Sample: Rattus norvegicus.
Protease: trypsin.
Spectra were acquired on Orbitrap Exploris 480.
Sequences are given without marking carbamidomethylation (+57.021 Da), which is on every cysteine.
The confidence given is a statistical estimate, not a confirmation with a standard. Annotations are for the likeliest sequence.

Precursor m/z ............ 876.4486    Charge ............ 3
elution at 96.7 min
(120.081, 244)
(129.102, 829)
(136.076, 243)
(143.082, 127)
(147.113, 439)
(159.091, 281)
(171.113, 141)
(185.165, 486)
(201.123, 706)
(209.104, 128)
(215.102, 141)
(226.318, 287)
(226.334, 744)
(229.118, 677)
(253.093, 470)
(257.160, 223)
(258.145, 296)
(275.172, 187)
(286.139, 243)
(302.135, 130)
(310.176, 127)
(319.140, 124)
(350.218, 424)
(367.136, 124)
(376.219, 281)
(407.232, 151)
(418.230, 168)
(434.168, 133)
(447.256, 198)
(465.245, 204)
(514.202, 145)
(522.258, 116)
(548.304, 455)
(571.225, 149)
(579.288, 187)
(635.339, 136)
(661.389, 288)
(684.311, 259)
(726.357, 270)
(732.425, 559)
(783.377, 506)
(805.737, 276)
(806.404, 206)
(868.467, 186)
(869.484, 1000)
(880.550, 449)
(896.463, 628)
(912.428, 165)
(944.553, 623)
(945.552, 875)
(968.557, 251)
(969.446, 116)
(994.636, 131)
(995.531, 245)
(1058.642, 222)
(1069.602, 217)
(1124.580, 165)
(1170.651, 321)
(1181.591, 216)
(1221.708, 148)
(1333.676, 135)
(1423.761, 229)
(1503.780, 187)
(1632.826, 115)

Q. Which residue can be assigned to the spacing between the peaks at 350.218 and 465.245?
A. The step is 115.027; aspartate (D) has residue mass 115.027 and matches it.

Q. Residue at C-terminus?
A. It is lysine (K).

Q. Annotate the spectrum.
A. immonium F at 120.081; y1-H2O at 129.102; y1 at 147.113; a2 at 185.165; y2-H2O at 257.160; y2-NH3 at 258.145; y2 at 275.172; int(NFG) at 319.140; b3 at 350.218; int(HDN) at 367.136; y3 at 376.219; int(DNFG) at 434.168; y4 at 447.256; b4 at 465.245; int(HDNF) at 514.202; y5 at 548.304; b5 at 579.288; y6 at 661.389; b6 at 726.357; y7 at 732.425; b7 at 783.377; y22^3 at 805.737; a8 at 868.467; y8 at 869.484; b8 at 896.463; y9 at 968.557; y10 at 1069.602; y11 at 1170.651

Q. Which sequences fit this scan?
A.
- VIHDNFGIMEGLMTTVHAITATQK, 99%
Apparently also in the isolation window: EVVDSYLPVILDM(ox)IK, 2+, precursor 875.47. Ions: b2 at 229.118; y3 at 407.232; y4 at 522.258; y5 at 635.339; y8 at 944.553